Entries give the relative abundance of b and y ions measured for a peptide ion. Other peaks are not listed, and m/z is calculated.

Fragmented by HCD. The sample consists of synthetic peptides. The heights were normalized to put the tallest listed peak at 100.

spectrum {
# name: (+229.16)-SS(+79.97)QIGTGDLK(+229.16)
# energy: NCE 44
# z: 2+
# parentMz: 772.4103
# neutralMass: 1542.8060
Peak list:
m/z: 317.202 rel: 56 annotation: b1+
m/z: 376.276 rel: 77 annotation: y1+
m/z: 484.201 rel: 3 annotation: b2+
m/z: 489.360 rel: 100 annotation: y2+
m/z: 604.387 rel: 7 annotation: y3+
m/z: 661.408 rel: 14 annotation: y4+
m/z: 725.343 rel: 1 annotation: b4+
m/z: 762.456 rel: 7 annotation: y5+
m/z: 819.477 rel: 22 annotation: y6+
m/z: 932.561 rel: 6 annotation: y7+
m/z: 1060.620 rel: 2 annotation: y8+
}

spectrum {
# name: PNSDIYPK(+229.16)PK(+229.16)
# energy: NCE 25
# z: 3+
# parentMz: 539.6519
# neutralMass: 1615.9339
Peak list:
m/z: 212.103 rel: 24 annotation: b2+
m/z: 299.135 rel: 8 annotation: b3+
m/z: 376.276 rel: 1 annotation: y1+
m/z: 414.162 rel: 16 annotation: b4+
m/z: 415.797 rel: 4 annotation: y3++
m/z: 464.323 rel: 100 annotation: y4++
m/z: 473.328 rel: 15 annotation: y2+
m/z: 527.246 rel: 11 annotation: b5+
m/z: 545.855 rel: 62 annotation: y5++
m/z: 572.814 rel: 7 annotation: b8++
m/z: 602.397 rel: 26 annotation: y6++
m/z: 659.910 rel: 18 annotation: y7++
m/z: 690.309 rel: 11 annotation: b6+
m/z: 703.426 rel: 63 annotation: y8++
m/z: 760.448 rel: 34 annotation: y9++
m/z: 927.639 rel: 2 annotation: y4+
}

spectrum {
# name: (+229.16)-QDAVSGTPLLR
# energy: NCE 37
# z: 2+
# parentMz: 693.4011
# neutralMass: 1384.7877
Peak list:
m/z: 175.119 rel: 90 annotation: y1+
m/z: 288.203 rel: 8 annotation: y2+
m/z: 358.229 rel: 40 annotation: b1+
m/z: 473.256 rel: 100 annotation: b2+
m/z: 498.340 rel: 22 annotation: y4+
m/z: 544.293 rel: 47 annotation: b3+
m/z: 599.388 rel: 5 annotation: y5+
m/z: 643.361 rel: 50 annotation: b4+
m/z: 656.409 rel: 13 annotation: y6+
m/z: 730.393 rel: 19 annotation: b5+
m/z: 743.441 rel: 31 annotation: y7+
m/z: 787.415 rel: 32 annotation: b6+
m/z: 842.509 rel: 20 annotation: y8+
m/z: 888.462 rel: 68 annotation: b7+
m/z: 913.547 rel: 87 annotation: y9+
m/z: 985.515 rel: 4 annotation: b8+
m/z: 1028.573 rel: 45 annotation: y10+
m/z: 1098.599 rel: 24 annotation: b9+
}

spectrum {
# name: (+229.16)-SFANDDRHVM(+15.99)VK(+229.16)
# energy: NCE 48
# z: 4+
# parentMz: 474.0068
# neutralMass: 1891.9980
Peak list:
m/z: 317.202 rel: 100 annotation: b1+
m/z: 376.276 rel: 89 annotation: y1+
m/z: 391.526 rel: 1 annotation: b8+++
m/z: 464.271 rel: 64 annotation: b2+
m/z: 475.344 rel: 38 annotation: y2+
m/z: 518.256 rel: 37 annotation: b7++
m/z: 535.308 rel: 22 annotation: b3+
m/z: 586.786 rel: 7 annotation: b8++
m/z: 622.835 rel: 1 annotation: y8++
m/z: 649.351 rel: 8 annotation: b4+
m/z: 764.378 rel: 14 annotation: b5+
m/z: 879.405 rel: 12 annotation: b6+
m/z: 1035.506 rel: 1 annotation: b7+
}

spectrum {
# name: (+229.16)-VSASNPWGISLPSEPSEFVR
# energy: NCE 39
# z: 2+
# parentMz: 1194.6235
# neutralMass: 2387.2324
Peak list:
m/z: 175.119 rel: 32 annotation: y1+
m/z: 329.239 rel: 57 annotation: b1+
m/z: 416.271 rel: 45 annotation: b2+
m/z: 421.256 rel: 24 annotation: y3+
m/z: 487.308 rel: 43 annotation: b3+
m/z: 574.340 rel: 51 annotation: b4+
m/z: 637.330 rel: 6 annotation: y5+
m/z: 688.383 rel: 100 annotation: b5+
m/z: 734.383 rel: 95 annotation: y6+
m/z: 785.435 rel: 11 annotation: b6+
m/z: 863.426 rel: 4 annotation: y7+
m/z: 950.458 rel: 5 annotation: y8+
m/z: 971.515 rel: 13 annotation: b7+
m/z: 1028.536 rel: 28 annotation: b8+
m/z: 1030.508 rel: 12 annotation: y19++
m/z: 1047.510 rel: 71 annotation: y9+
m/z: 1141.620 rel: 15 annotation: b9+
m/z: 1160.595 rel: 17 annotation: y10+
m/z: 1228.652 rel: 14 annotation: b10+
m/z: 1247.627 rel: 37 annotation: y11+
m/z: 1341.736 rel: 7 annotation: b11+
m/z: 1360.711 rel: 12 annotation: y12+
m/z: 1417.732 rel: 31 annotation: y13+
m/z: 1603.812 rel: 6 annotation: y14+
m/z: 1700.864 rel: 20 annotation: y15+
}

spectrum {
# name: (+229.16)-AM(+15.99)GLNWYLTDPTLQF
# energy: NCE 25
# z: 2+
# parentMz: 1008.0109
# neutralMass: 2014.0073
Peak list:
m/z: 166.086 rel: 2 annotation: y1+
m/z: 294.145 rel: 38 annotation: y2+
m/z: 301.207 rel: 2 annotation: b1+
m/z: 407.229 rel: 10 annotation: y3+
m/z: 448.243 rel: 3 annotation: b2+
m/z: 605.329 rel: 73 annotation: y5+
m/z: 618.348 rel: 9 annotation: b4+
m/z: 720.356 rel: 12 annotation: y6+
m/z: 732.391 rel: 14 annotation: b5+
m/z: 821.404 rel: 6 annotation: y7+
m/z: 918.471 rel: 35 annotation: b6+
m/z: 934.488 rel: 6 annotation: y8+
m/z: 1081.534 rel: 40 annotation: b7+
m/z: 1097.551 rel: 3 annotation: y9+
m/z: 1194.618 rel: 43 annotation: b8+
m/z: 1295.666 rel: 39 annotation: b9+
m/z: 1410.693 rel: 100 annotation: b10+
m/z: 1608.793 rel: 6 annotation: b12+
m/z: 1721.877 rel: 8 annotation: b13+
}

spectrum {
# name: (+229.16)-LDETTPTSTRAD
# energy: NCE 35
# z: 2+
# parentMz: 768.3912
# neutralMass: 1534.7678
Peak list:
m/z: 134.045 rel: 1 annotation: y1+
m/z: 205.082 rel: 7 annotation: y2+
m/z: 343.254 rel: 40 annotation: b1+
m/z: 361.183 rel: 6 annotation: y3+
m/z: 458.281 rel: 100 annotation: b2+
m/z: 462.231 rel: 7 annotation: y4+
m/z: 549.263 rel: 7 annotation: y5+
m/z: 587.324 rel: 34 annotation: b3+
m/z: 650.310 rel: 3 annotation: y6+
m/z: 666.354 rel: 94 annotation: b10++
m/z: 688.371 rel: 49 annotation: b4+
m/z: 701.872 rel: 38 annotation: b11++
m/z: 747.363 rel: 44 annotation: y7+
m/z: 789.419 rel: 79 annotation: b5+
m/z: 848.411 rel: 16 annotation: y8+
m/z: 949.458 rel: 25 annotation: y9+
m/z: 987.520 rel: 15 annotation: b7+
m/z: 1074.552 rel: 7 annotation: b8+
m/z: 1078.501 rel: 47 annotation: y10+
m/z: 1175.599 rel: 5 annotation: b9+
m/z: 1193.528 rel: 25 annotation: y11+
}

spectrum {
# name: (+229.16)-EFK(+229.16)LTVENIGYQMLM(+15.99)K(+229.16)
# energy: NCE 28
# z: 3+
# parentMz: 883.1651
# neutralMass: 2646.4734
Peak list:
m/z: 653.395 rel: 25 annotation: b7++
m/z: 710.416 rel: 50 annotation: b8++
m/z: 766.958 rel: 100 annotation: b9++
m/z: 795.469 rel: 50 annotation: b10++
m/z: 877.000 rel: 50 annotation: b11++
m/z: 941.030 rel: 50 annotation: b12++
}

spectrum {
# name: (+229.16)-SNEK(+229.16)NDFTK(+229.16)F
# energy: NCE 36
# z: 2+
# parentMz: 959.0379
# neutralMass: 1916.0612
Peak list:
m/z: 317.202 rel: 28 annotation: b1+
m/z: 431.245 rel: 23 annotation: b2+
m/z: 516.298 rel: 6 annotation: b5++
m/z: 523.344 rel: 47 annotation: y2+
m/z: 560.288 rel: 31 annotation: b3+
m/z: 573.811 rel: 43 annotation: b6++
m/z: 624.392 rel: 46 annotation: y3+
m/z: 647.346 rel: 4 annotation: b7++
m/z: 679.398 rel: 24 annotation: y7++
m/z: 697.869 rel: 4 annotation: b8++
m/z: 743.919 rel: 6 annotation: y8++
m/z: 771.460 rel: 100 annotation: y4+
m/z: 800.940 rel: 9 annotation: y9++
m/z: 876.498 rel: 32 annotation: b9++
m/z: 886.487 rel: 39 annotation: y5+
m/z: 917.546 rel: 20 annotation: b4+
m/z: 1000.530 rel: 22 annotation: y6+
m/z: 1031.589 rel: 21 annotation: b5+
m/z: 1146.615 rel: 87 annotation: b6+
m/z: 1293.684 rel: 11 annotation: b7+
m/z: 1357.788 rel: 8 annotation: y7+
m/z: 1394.732 rel: 9 annotation: b8+
m/z: 1600.874 rel: 4 annotation: y9+
}

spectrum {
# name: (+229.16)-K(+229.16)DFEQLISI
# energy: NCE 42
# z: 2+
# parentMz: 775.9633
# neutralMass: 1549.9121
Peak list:
m/z: 132.102 rel: 3 annotation: y1+
m/z: 219.134 rel: 9 annotation: y2+
m/z: 489.787 rel: 55 annotation: b4++
m/z: 553.816 rel: 100 annotation: b5++
m/z: 587.428 rel: 3 annotation: b1+
m/z: 610.358 rel: 16 annotation: b6++
m/z: 666.900 rel: 1 annotation: b7++
m/z: 702.455 rel: 6 annotation: b2+
m/z: 849.523 rel: 2 annotation: b3+
m/z: 978.566 rel: 7 annotation: b4+
m/z: 1106.625 rel: 7 annotation: b5+
m/z: 1219.709 rel: 1 annotation: b6+
}

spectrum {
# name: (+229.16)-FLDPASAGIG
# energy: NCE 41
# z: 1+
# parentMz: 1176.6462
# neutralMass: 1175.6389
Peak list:
m/z: 377.239 rel: 81 annotation: b1+
m/z: 490.323 rel: 27 annotation: b2+
m/z: 605.350 rel: 100 annotation: b3+
m/z: 702.402 rel: 6 annotation: b4+
m/z: 773.440 rel: 5 annotation: b5+
m/z: 860.472 rel: 3 annotation: b6+
m/z: 988.530 rel: 1 annotation: b8+
}

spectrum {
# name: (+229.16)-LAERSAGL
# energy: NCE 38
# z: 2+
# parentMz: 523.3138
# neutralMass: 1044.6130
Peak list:
m/z: 132.102 rel: 54 annotation: y1+
m/z: 189.123 rel: 100 annotation: y2+
m/z: 260.160 rel: 11 annotation: y3+
m/z: 343.254 rel: 58 annotation: b1+
m/z: 347.193 rel: 3 annotation: y4+
m/z: 350.221 rel: 88 annotation: b4++
m/z: 393.737 rel: 30 annotation: b5++
m/z: 414.291 rel: 51 annotation: b2+
m/z: 429.256 rel: 20 annotation: b6++
m/z: 457.766 rel: 37 annotation: b7++
m/z: 503.294 rel: 47 annotation: y5+
m/z: 543.334 rel: 72 annotation: b3+
m/z: 632.336 rel: 14 annotation: y6+
m/z: 703.373 rel: 79 annotation: y7+
m/z: 857.504 rel: 3 annotation: b6+
}